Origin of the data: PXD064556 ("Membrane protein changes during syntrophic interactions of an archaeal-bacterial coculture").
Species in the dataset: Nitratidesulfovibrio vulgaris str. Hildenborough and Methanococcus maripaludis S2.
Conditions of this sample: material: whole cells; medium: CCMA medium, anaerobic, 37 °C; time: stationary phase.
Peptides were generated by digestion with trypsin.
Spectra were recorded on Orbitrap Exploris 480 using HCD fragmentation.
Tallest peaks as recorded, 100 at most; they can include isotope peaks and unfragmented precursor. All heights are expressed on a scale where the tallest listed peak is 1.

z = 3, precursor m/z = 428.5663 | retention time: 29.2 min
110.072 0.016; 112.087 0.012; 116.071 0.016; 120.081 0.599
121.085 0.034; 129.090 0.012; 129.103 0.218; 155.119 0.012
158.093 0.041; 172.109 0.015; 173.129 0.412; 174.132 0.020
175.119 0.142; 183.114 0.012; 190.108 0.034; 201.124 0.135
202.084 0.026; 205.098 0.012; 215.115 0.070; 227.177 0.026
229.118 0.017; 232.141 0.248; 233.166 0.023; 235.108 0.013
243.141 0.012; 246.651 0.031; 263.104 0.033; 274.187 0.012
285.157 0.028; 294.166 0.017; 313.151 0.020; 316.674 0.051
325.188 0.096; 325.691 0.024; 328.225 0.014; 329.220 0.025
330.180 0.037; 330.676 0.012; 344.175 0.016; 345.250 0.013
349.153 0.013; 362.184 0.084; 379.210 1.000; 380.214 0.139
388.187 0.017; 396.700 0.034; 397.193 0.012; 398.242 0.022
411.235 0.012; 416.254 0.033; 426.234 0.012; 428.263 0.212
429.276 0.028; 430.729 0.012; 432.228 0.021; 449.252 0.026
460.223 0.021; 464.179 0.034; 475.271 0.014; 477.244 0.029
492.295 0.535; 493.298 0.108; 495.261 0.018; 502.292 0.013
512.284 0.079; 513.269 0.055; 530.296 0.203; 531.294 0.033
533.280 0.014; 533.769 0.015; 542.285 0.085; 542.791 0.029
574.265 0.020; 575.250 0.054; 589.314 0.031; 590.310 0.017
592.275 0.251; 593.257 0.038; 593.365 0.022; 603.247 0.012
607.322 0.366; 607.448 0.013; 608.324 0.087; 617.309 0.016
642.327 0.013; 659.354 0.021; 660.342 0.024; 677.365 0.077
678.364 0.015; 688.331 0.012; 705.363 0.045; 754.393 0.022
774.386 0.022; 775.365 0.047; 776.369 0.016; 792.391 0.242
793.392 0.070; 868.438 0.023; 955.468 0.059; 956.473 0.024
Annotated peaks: 175.12 is y1 +R | 232.14 is y2 +G | 379.21 is y3 +F | 190.11 is y3++ | 492.30 is y4 +I | 246.65 is y4++ | 607.32 is y5 +D | 754.39 is y6 +F | 868.44 is y7 +N | 955.47 is y8 +S | 542.29 is y9++ +K | 201.12 is b2 +SL | 329.22 is b3 +K | 416.25 is b4 +S | 530.30 is b5 +N | 677.37 is b6 +F | 792.39 is b7 +D | 396.70 is b7++ | 158.09 is y1-NH3 | 215.12 is y2-NH3 | 362.18 is y3-NH3 | 475.27 is y4-NH3 | 589.31 is y5-H2O | 533.28 is y9-H2O++ | 533.77 is y9-NH3++ | 183.11 is b2-H2O | 398.24 is b4-H2O | 512.28 is b5-H2O | 513.27 is b5-NH3 | 659.35 is b6-H2O | 660.34 is b6-NH3 | 330.18 is b6-H2O++ | 330.68 is b6-NH3++ | 774.39 is b7-H2O | 775.37 is b7-NH3 | 388.19 is b7-NH3++ | 173.13 is a2 | 202.08 is internal SN | 205.10 is internal FG | 229.12 is internal DI | 235.11 is internal FD-CO | 263.10 is internal FD | 349.15 is internal SNF | 464.18 is internal SNFD | 477.24 is internal KSNF | 112.09 is immonium R-NH3 | 120.08 is immonium F | 121.09 is immonium F 13C | 174.13 is a2 13C | 380.21 is y3 13C | 493.30 is y4 13C | 542.79 is y9++ 13C | 608.32 is y5 13C | 678.36 is b6 13C | 776.37 is b7-NH3 13C | 793.39 is b7 13C | 956.47 is y8 13C
Best hit: SLKSNFDIFGR
Confidence: 0.99
Modified residues: none
Elemental formula: C58H90N16O17
Theoretical neutral mass: 1282.6670 Da
Mass error: +7.8 ppm
Share of listed intensity explained: 78%
From protein: OmpA family protein (DVU_1422, Q72C62)
Protein positions: 121-131
Neutral mass: 1282.677 Da